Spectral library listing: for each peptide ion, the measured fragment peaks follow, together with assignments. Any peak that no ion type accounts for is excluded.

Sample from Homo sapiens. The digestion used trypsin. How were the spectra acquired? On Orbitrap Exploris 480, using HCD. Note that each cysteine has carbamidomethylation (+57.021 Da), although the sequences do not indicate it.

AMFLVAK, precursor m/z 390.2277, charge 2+
[
175.089;100% [a2]
577.367;70% [y5]
120.081;57% [imm(F)]
317.217;53% [y3]
218.150;50% [y2]
261.159;46% [internal FL]
147.112;43% [y1]
129.101;28% [y1-H2O]
360.225;25% [internal FLV]
233.166;24% [internal FL-CO]
430.304;21% [y4]
203.085;21% [b2]
130.087;18% [y1-NH3]
200.141;13% [y2-H2O]
]
Chance of being right: 0.99

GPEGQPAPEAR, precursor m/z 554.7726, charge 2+
[
640.340;100% [y6]
155.081;22% [b2]
127.086;20% [a2]
825.417;20% [y8]
284.123;19% [b3]
358.172;11% [y3-NH3]
246.156;11% [y2]
472.251;10% [y4]
954.461;10% [y9]
175.119;6% [y1]
227.102;6% [internal PE]
469.203;5% [b5]
455.226;4% [y4-NH3]
452.180;4% [b5-NH3]
266.112;4% [b3-H2O]
341.145;4% [b4]
543.289;4% [y5]
187.070;4% [internal EG]
768.398;3% [y7]
256.128;3% [a3]
808.391;3% [y8-NH3]
451.192;3% [b5-H2O]
199.107;3% [internal PE-CO]
186.087;3% [internal GQ]
623.313;2% [y6-NH3]
375.698;2% [y7-H2O^2]
412.183;2% [internal PEGQ]
751.377;2% [y7-NH3]
526.263;2% [y10^2]
169.061;2% [internal EG-H2O]
]
Chance of being right: 0.99

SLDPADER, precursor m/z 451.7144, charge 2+
[
173.128;100% [a2]
587.275;99% [y5]
304.160;46% [y2]
201.122;36% [b2]
702.308;23% [y6]
175.119;18% [y1]
294.142;15% [y5^2]
316.148;13% [b3]
490.223;10% [y4]
419.187;9% [y3]
]
Chance of being right: 0.99